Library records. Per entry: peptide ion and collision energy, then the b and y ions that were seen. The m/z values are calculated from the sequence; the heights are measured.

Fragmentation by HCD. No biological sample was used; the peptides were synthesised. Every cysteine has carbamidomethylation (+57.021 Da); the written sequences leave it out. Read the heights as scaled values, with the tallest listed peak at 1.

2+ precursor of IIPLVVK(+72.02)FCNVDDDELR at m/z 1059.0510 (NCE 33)
175.119   0.69 y1, 227.175   0.69 b2, 288.203   0.80 y2, 324.228   0.50 b3, 417.246   0.81 y3, 437.312   0.16 b4, 532.273   0.80 y4, 536.381   0.30 b5, 647.299   1.00 y5, 762.326   0.75 y6
861.395   0.30 y7, 975.438   0.70 y8

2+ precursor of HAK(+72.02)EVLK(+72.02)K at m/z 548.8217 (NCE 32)
147.113   0.84 y1, 209.103   1.00 b2, 269.635   0.01 b4^2, 319.169   0.05 b5^2, 347.229   0.83 y2, 409.219   0.15 b3, 444.774   0.01 y6^2, 460.313   0.24 y3, 475.769   0.03 b7^2, 480.292   0.03 y7^2
538.262   0.31 b4, 559.381   0.20 y4, 637.330   0.58 b5, 688.424   0.17 y5, 750.414   0.89 b6, 888.540   0.52 y6, 950.531   0.31 b7, 959.577   0.49 y7

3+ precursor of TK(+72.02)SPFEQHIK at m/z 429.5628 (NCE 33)
147.113   0.47 y1, 199.132   0.02 y3^2, 260.197   0.37 y2, 263.161   0.02 y4^2, 302.171   0.45 b2, 389.203   1.00 b3, 397.256   0.31 y3, 401.216   0.06 y6^2, 449.743   0.49 y7^2, 486.256   0.11 b4
493.259   0.16 y8^2, 514.246   0.06 b8^2, 525.314   0.15 y4, 633.324   0.07 b5, 654.357   0.52 y5, 801.425   0.60 y6, 898.478   0.24 y7, 985.510   0.05 y8

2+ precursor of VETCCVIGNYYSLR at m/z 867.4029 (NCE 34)
175.119   0.70 y1, 229.118   0.40 b2, 288.203   0.08 y2, 330.166   0.14 b3, 375.235   0.14 y3, 538.298   0.09 y4, 701.362   0.10 y5, 815.405   0.45 y6, 872.426   1.00 y7, 985.510   0.93 y8
1084.579   0.38 y9, 1244.609   0.32 y10, 1404.640   0.15 y11, 1505.688   0.08 y12

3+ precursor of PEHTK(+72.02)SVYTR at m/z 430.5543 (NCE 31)
175.119   0.73 y1, 182.584   0.04 b3^2, 220.119   0.08 y3^2, 227.103   0.11 b2, 269.653   0.03 y4^2, 276.167   0.30 y2, 333.166   0.29 b5^2, 364.162   0.22 b3, 376.682   0.19 b6^2, 439.230   1.00 y3
465.209   0.10 b4, 538.298   0.24 y4, 596.801   0.04 y9^2, 625.330   0.64 y5, 665.325   0.06 b5, 752.357   0.17 b6, 825.446   0.08 y6, 851.426   0.02 b7, 926.494   0.10 y7, 1014.489   0.01 b8

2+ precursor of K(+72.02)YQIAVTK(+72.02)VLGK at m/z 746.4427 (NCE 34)
147.113   0.22 y1, 204.134   0.30 y2, 317.218   0.40 y3, 364.187   0.91 b2, 416.287   0.30 y4, 492.245   0.89 b3, 605.329   0.14 b4, 616.403   0.22 y5, 676.366   0.06 b5, 717.451   0.51 y6
816.519   0.36 y7, 876.483   0.06 b7, 887.556   1.00 y8, 1000.640   0.64 y9, 1076.599   0.03 b8, 1128.699   0.53 y10, 1291.762   0.15 y11

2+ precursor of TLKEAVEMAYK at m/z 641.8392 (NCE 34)
147.113   0.59 y1, 215.139   0.12 b2, 272.160   0.38 b5^2, 310.176   0.02 y2, 343.234   1.00 b3, 381.213   0.07 y3, 472.277   0.07 b4, 543.314   0.05 b5, 568.786   0.02 b10^2, 771.425   0.16 b7
902.465   0.03 b8

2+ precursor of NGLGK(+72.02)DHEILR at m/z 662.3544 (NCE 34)
172.072   0.47 b2, 175.119   0.92 y1, 285.156   0.23 b3, 288.203   0.20 y2, 401.287   0.14 y3, 491.769   0.13 y7^2, 520.280   0.27 y8^2, 530.330   0.09 y4, 576.822   0.18 y9^2, 605.333   0.15 y10^2
667.389   0.43 y5, 782.416   0.52 y6, 982.532   0.10 y7, 1036.506   0.14 b9, 1039.553   1.00 y8

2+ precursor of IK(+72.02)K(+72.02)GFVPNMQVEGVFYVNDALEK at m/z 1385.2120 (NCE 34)
147.113   0.10 y1, 276.155   0.09 y2, 314.207   1.00 b2, 389.239   0.18 y3, 460.277   0.40 y4, 514.324   0.68 b3, 571.345   0.24 b4, 575.304   0.16 y5, 689.346   0.53 y6, 718.413   0.40 b5
788.415   0.46 y7, 817.482   0.19 b6, 951.478   0.58 y8, 1098.547   0.83 y9, 1197.615   0.10 y10, 1254.636   0.47 y11, 1383.679   0.32 y12, 1482.747   0.21 y13, 1952.942   0.50 y17